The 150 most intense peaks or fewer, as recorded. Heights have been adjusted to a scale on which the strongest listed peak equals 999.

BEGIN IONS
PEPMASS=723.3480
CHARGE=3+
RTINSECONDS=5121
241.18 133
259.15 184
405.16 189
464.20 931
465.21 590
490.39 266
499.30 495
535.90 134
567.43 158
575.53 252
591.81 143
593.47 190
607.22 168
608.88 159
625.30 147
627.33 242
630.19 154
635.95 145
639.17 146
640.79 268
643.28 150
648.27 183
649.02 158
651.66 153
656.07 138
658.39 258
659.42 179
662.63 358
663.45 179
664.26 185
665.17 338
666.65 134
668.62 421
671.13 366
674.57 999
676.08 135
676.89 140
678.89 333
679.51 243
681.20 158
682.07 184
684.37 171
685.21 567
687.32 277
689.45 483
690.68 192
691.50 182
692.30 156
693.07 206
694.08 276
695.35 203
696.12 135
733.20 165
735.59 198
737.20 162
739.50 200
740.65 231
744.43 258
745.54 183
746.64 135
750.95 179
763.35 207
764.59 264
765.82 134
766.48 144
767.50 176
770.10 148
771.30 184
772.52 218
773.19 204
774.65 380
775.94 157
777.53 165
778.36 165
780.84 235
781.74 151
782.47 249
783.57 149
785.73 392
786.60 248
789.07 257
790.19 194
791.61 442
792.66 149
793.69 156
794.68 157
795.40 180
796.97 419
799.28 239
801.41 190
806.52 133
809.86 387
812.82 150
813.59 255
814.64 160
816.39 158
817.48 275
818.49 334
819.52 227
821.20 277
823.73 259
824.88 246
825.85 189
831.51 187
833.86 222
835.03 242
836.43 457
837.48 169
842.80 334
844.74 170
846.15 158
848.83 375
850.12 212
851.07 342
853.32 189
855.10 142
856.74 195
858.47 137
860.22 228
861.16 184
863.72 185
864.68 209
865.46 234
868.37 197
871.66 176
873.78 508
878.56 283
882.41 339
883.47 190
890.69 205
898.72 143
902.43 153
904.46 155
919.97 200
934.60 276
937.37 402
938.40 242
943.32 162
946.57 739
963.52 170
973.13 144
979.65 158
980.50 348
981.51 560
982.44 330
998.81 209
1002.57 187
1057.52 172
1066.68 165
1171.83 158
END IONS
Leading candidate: DSSRFEKFSFTFNGLKEE
Chance of being right: 99%
Next best: none in contention
Calculated monoisotopic mass: 2167.0222 Da; Mass error: -0.0 ppm; Share of listed intensity explained: 15%; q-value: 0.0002; Protein's organism: Schizosaccharomyces pombe; Residues the ladder does not order: S2-F8, S9-F10, N13-L15
Peaks accounted for: 405.16 = y3, 499.30 = b8^2, 674.57 = b17^3, 685.21 = y17^3, 689.45 = y6, 740.65 = b12^2, 836.43 = y7, 837.48 = y7 13C, 882.41 = b15^2, 937.37 = y8, 938.40 = y8 13C, 946.57 = b16^2

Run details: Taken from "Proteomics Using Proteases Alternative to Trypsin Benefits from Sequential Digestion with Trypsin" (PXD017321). Biological source: Schizosaccharomyces pombe OY26. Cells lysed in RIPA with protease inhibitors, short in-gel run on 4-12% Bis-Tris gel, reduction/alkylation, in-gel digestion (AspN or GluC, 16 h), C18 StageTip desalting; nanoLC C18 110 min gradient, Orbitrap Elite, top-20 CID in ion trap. Conditions of this sample: strain: oy26; material: whole cell lysate; extract: in-gel digest with AspN. Proteins were cut into peptides with Asp-N. Spectra were recorded on LTQ Orbitrap Elite using CID fragmentation. Fragments were measured at unit resolution, so match them within 0.5 m/z.